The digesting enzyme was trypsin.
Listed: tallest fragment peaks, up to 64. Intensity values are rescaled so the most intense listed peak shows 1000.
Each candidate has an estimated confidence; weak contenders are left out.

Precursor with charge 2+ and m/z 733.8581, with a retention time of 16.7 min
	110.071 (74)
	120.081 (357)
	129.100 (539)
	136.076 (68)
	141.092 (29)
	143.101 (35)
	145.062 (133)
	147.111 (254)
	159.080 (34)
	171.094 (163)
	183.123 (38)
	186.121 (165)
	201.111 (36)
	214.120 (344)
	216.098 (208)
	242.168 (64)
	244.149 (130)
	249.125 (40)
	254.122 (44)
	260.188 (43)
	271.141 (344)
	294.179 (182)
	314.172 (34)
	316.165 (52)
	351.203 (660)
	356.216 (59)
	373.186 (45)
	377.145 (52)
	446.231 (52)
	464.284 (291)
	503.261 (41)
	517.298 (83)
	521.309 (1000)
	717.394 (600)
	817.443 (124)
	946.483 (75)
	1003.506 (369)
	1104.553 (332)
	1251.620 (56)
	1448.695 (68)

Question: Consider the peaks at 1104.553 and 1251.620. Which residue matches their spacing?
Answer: The difference is 147.067, which corresponds to phenylalanine (F), residue mass 147.068.

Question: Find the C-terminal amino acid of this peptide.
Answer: Lysine (K).

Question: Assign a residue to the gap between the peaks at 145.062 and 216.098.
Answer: Peak-to-peak difference 71.036; matches alanine (A), residue mass 71.037.

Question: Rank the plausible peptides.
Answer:
1. SGAFTGENSVEQIK | 99%

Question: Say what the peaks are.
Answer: y1+ +K = 147.111, y4+ +EQI = 517.298, y7+ +NSV = 817.443, y8+ +E = 946.483, y9+ +G = 1003.506, y10+ +T = 1104.553, y11+ +F = 1251.620, b2+ +SG = 145.062, b3+ +A = 216.098, immonium F = 120.081